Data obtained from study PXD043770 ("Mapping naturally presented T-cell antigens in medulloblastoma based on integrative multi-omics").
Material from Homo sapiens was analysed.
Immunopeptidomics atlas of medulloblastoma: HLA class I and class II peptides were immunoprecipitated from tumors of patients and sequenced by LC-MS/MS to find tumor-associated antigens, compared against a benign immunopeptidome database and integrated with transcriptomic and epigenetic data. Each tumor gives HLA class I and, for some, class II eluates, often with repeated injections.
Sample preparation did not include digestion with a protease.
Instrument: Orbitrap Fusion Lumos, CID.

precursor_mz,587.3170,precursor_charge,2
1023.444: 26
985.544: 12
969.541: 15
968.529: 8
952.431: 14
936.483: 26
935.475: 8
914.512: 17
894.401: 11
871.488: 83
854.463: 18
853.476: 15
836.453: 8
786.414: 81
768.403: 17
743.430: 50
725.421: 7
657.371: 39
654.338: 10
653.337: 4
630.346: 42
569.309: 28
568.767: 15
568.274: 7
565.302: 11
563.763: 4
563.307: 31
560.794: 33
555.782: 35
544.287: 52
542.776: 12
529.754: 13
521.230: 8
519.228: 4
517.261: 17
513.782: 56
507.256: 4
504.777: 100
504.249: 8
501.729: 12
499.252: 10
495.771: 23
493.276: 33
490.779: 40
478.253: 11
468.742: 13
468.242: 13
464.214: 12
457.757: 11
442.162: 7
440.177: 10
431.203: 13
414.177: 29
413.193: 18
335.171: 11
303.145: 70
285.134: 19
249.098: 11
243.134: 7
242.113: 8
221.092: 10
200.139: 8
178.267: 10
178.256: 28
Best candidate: STAKEIIQHF
Certainty: high, 99%
Alternatives: n/a
PTMs: none
Formula: C53H84N14O16
Explained intensity: 58%
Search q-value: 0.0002
Protein: tRNA (cytidine(32)/guanosine(34)-2'-O)-methyltransferase (FTSJ1, Q9UET6)
Position in protein: 96-105
Neutral mass: 1172.619 Da
Order not shown by the fragments: S1-T2
Assigned peaks: y2 +HF 303.145; y3 +Q 431.203; y4 +I 544.287; y5 +I 657.371; y6 +E 786.414; y7 +K 914.512; y7^2 457.757; y8 +A 985.544; y8^2 493.276; b5 517.261; b6 +I 630.346; b7 +I 743.430; b8 +Q 871.488; b9^2 +H 504.777; y2-H2O 285.134; y3-H2O 413.193; y3-NH3 414.177; y6-H2O 768.403; b3-H2O 242.113; b5-H2O 499.252; b7-H2O 725.421; b8-H2O 853.476; b8-NH3 854.463; b9-H2O^2 495.771; int(AK) 200.139; int(EI) 243.134